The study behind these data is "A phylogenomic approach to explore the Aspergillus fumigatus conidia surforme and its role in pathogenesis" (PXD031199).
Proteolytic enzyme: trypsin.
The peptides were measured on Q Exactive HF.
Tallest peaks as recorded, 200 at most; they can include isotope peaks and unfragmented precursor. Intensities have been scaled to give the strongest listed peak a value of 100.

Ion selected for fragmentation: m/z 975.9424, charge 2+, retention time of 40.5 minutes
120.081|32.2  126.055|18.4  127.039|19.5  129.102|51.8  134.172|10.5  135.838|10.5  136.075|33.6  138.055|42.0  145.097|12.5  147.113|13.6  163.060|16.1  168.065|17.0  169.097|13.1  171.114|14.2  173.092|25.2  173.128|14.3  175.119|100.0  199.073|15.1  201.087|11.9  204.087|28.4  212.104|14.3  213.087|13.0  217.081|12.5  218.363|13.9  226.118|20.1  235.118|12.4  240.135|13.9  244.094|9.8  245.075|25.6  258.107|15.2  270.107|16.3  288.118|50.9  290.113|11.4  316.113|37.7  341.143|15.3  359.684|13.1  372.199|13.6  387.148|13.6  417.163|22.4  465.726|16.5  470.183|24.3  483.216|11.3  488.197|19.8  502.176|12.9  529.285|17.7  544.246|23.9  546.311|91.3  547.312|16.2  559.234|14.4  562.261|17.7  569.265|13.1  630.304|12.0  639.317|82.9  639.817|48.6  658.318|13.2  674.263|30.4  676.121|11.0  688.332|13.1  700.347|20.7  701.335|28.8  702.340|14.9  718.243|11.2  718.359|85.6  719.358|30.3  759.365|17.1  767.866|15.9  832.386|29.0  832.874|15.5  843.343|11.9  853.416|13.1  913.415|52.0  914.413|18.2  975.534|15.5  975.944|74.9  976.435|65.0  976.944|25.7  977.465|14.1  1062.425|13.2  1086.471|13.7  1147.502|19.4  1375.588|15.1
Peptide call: TADEAADLSFPDGDQSRR, 0.99
Chemical formula: C79H123N25O33 | Calculated monoisotopic mass: 1949.8715 Da | Share of listed intensity explained: 58% | Backbone bonds with an ion: 9 of 17 | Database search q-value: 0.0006
Peaks accounted for: 175.119 is y1+ | 546.311 is y4+ | 718.359 is y6+ | 639.317 is y11++ | 975.944 is precursor++ | 913.415 is y8-NH3+ | 288.118 is b3+ | 639.817 is y11++ iso1 | 316.113 is ADE internal | 120.081 is Imm-F | 674.263 is b7+ | 719.358 is y6+ iso1 | 832.386 is y15++ | 701.335 is y6-NH3+ | 245.075 is DE internal | 173.092 is b2+ | 470.183 is b5-H2O+ | 417.163 is b4+ | 700.347 is y6-H2O+ | 488.197 is b5+ | 914.413 is y8-NH3+ iso1 | 529.285 is y4-NH3+ | 270.107 is b3-H2O+ | 547.312 is y4+ iso1 | 767.866 is y14++ | 258.107 is AAD internal | 702.340 is y6-NH3+ iso1 | 559.234 is b6+ | 387.148 is ADEA internal | 372.199 is QSR internal | 213.087 is PD internal | 217.081 is DE-CO internal | 145.097 is a2+ | 630.304 is y11-H2O++ | 201.087 is EA internal | 244.094 is DQ internal